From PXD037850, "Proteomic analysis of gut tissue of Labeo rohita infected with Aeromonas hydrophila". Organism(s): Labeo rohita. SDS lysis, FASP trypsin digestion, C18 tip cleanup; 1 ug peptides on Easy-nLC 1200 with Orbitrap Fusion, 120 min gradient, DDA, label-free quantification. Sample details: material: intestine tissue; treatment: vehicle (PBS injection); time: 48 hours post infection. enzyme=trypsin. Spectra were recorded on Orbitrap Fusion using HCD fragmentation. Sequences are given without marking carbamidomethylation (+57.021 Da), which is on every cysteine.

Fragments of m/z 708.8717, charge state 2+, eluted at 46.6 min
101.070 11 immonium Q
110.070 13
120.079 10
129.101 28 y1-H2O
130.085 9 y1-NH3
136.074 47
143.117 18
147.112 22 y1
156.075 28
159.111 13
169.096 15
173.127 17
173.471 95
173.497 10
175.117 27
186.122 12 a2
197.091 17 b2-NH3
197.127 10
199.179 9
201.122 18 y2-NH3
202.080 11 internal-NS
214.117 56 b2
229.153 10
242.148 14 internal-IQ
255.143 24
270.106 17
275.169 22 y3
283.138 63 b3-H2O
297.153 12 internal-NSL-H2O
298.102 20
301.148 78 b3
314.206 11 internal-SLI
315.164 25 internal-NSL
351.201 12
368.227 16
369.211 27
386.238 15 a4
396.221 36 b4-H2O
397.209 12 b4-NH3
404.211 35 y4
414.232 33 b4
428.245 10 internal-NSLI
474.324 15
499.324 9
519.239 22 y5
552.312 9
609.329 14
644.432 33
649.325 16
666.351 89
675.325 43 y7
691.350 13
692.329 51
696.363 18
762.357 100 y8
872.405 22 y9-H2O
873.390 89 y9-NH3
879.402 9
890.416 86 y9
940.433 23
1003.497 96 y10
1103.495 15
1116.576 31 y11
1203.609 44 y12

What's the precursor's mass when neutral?
The calculation (m/z − 1.00728) × 2 returns 1415.729 Da.

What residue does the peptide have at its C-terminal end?
It is lysine (K).

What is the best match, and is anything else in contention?
VNSLIQSGVDEGAK (0.99)

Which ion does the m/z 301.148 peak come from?
Peak at m/z 301.148, assigned b3: the first 3 residues (VNS), charge 1+.

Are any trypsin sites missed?
None present.

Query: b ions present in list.
b2, b3 and b4.

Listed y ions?
y1, y3, y4, y5, y7, y8, y9, y10, y11 and y12.